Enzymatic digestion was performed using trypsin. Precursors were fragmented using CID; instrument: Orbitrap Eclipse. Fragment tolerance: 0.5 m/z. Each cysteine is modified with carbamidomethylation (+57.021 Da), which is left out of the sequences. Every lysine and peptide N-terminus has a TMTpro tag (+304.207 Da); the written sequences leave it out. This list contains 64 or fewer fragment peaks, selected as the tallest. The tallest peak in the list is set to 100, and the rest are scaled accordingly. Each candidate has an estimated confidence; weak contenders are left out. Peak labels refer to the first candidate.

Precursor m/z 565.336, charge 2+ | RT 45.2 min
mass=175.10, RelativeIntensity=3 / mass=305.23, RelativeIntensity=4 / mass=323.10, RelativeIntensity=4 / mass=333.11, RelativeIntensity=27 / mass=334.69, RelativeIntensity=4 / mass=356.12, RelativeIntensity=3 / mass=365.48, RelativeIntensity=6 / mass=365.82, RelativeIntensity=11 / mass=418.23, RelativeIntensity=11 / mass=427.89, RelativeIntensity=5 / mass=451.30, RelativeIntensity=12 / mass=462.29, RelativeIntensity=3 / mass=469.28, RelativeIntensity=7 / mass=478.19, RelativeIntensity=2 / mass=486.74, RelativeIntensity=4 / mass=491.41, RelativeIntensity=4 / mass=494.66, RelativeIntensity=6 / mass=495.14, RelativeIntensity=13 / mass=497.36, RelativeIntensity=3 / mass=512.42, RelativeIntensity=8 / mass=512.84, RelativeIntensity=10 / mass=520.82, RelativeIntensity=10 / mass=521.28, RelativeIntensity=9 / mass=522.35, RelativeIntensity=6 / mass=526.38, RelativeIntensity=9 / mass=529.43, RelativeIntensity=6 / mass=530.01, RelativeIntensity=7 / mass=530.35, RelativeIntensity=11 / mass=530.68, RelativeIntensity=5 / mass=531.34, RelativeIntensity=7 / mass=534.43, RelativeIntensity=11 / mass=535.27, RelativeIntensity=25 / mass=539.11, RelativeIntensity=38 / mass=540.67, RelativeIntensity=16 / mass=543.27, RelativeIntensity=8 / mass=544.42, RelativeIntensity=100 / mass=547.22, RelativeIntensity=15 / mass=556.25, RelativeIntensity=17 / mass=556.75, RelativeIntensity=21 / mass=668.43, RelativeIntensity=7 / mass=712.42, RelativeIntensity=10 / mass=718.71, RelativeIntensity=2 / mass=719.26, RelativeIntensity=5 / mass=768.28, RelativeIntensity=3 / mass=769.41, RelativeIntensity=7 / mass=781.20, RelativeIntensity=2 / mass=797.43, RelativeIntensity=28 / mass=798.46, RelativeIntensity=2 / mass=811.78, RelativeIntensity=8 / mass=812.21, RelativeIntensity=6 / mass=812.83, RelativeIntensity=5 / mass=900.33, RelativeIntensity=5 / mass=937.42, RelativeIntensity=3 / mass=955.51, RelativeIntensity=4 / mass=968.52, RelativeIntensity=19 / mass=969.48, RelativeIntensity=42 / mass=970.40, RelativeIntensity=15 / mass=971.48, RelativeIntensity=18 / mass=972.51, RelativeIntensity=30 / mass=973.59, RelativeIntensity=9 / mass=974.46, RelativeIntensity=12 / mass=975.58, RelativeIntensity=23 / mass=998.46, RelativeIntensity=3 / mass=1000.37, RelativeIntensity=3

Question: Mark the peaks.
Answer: 175.10 -> y1 +R, 333.11 -> y3 +GT, 462.29 -> y4 +E, 712.42 -> y6 +LH, 418.23 -> b1 +L, 668.43 -> b3 +LH, 797.43 -> b4 +E, 955.51 -> b6 +GT, 937.42 -> b6-H2O, 769.41 -> a4, 556.25 -> p-H2O++, 798.46 -> b4 M+1

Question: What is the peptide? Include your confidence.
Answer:
  LLHEGTR: firm, 98%

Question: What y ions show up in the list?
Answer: y1, y3, y4 and y6.

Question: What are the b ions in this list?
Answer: b1, b3, b4 and b6.